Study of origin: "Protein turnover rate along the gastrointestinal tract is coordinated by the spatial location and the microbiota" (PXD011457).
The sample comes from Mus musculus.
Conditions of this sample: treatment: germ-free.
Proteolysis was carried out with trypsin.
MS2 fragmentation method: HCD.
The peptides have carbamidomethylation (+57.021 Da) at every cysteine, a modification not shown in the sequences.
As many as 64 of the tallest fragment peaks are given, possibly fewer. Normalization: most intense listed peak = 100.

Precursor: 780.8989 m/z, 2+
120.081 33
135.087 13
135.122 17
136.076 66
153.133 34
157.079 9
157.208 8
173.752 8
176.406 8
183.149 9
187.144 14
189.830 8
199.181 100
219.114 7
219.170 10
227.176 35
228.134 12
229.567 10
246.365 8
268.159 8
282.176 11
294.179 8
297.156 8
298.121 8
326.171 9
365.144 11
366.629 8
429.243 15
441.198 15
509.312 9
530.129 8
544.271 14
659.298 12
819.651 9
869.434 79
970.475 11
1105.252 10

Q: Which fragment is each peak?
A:
- 153.133: y1
- 282.176: y2
- 429.243: y3
- 544.271: y4
- 659.298: y5
- 869.434: y7
- 970.475: y8
- 227.176: b2
- 135.122: y1-H2O
- 199.181: a2
- 228.134: int(LN)
- 326.171: int(PID)
- 365.144: int(NSY)
- 441.198: int(PIDD)
- 120.081: imm(F)
- 136.076: imm(Y)

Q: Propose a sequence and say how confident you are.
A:
- ILNSYTPIDDFEK(+6.02) 0.99

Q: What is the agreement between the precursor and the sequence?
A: Error in ppm: +1.1 (calculated m/z 780.8980).

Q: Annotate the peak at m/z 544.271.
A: Peak m/z 544.271 -> y4: the last 4 residues (DFEK), charge 1+.

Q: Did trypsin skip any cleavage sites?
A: There are none.